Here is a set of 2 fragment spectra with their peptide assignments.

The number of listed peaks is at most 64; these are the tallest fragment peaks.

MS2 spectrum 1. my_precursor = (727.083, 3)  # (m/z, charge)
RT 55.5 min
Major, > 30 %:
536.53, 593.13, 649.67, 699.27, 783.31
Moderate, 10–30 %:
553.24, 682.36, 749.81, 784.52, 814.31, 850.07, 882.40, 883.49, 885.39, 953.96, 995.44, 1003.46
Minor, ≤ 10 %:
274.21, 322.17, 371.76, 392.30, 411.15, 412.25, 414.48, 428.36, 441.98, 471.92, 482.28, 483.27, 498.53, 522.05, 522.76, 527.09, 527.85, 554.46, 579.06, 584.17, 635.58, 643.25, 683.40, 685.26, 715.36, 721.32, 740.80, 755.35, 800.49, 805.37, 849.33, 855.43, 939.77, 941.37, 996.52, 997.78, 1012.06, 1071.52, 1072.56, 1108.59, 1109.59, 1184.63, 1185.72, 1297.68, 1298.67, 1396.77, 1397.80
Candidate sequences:
1) (tmt)-RQEVISELLVTEAAHVR (prob. 99%)
Formula: C92[13C]4H164N27[15N]O29
Fragment matches: y2 at 274.21, b3^2 at 322.17, y7^2 at 392.30, y3 at 411.15, y3+i at 412.25, b5^2 at 428.36, b6^2 at 471.92, y4 at 482.28, y4+i at 483.27, b7^2 at 536.53, y5 at 553.24, b8^2 at 593.13, b9^2 at 649.67, y6 at 682.36, y6+i at 683.40, b10^2 at 699.27, b11-H2O^2 or b11-NH3^2 at 740.80, b11^2 at 749.81, y7 at 783.31, b12-NH3^2 or b12-H2O^2 at 805.37, b12^2 at 814.31, b13^2 at 849.33, b5 at 855.43, y8 at 882.40, b14^2 at 885.39, b15^2 at 953.96, y9 at 995.44, y9+i at 996.52, b16^2 at 1003.46, b7 at 1071.52, b7+i at 1072.56, y10 at 1108.59, y10+i at 1109.59, b8 at 1184.63, b9 at 1297.68, b9+i at 1298.67, b10 at 1396.77, b10+i at 1397.80

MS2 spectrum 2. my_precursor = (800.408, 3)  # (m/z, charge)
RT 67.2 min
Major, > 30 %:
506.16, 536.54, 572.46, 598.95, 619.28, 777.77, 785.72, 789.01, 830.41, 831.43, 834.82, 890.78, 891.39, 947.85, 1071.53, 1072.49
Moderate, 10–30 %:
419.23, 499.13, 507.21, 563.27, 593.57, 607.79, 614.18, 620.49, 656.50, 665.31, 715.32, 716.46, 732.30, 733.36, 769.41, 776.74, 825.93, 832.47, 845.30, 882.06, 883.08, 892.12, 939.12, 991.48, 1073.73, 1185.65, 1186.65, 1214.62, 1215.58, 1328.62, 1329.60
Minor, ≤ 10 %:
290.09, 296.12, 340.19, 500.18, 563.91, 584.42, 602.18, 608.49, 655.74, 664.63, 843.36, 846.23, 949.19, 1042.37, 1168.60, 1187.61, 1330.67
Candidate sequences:
1) (tmt)-GDVTLDPDTANPELILSEDR (prob. 99%)
Formula: C99[13C]4H168N25[15N]O39
Fragment matches: y2 at 290.09, y3 at 419.23, y4 at 506.16, y4+i at 507.21, y9^2 at 536.54, b9^2 at 572.46, y10^2 at 593.57, b10-H2O^2 at 598.95, b4 or y5-NH3 at 602.18, b10^2 at 607.79, y5 at 619.28, b11^2 at 665.31, b5 or y6-NH3 at 715.32, y6 at 732.30, y6+i at 733.36, b13^2 at 777.77, y14^2 at 785.72, b6 at 830.41, b6+i at 831.43, b14^2 at 834.82, y15^2 at 843.36, y7 at 845.30, b15-H2O^2 at 882.06, b15^2 at 891.39, b16^2 at 947.85, b8 at 1042.37, y9 at 1071.53, y9+i at 1072.49, y10-NH3 at 1168.60, y10 at 1185.65, y10+i at 1186.65, b10 at 1214.62, b10+i at 1215.58, b11 at 1328.62, b11+i at 1329.60

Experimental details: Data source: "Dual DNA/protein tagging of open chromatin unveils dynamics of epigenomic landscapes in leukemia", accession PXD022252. The sample derives from Homo sapiens. The study introduces iDAPT, a combined transposase/peroxidase method that tags DNA and proteins at accessible chromatin, and uses iDAPT-MS to identify proteins bound to open chromatin. It was applied to human leukemia cell lines, including granulocytic differentiation of acute promyelocytic leukemia cells. Conditions are multiplexed by TMT labelling within each run. The digestion used trypsin. Run on LTQ Orbitrap, fragmented with CID. Expect fragment mass errors of up to 0.5 m/z.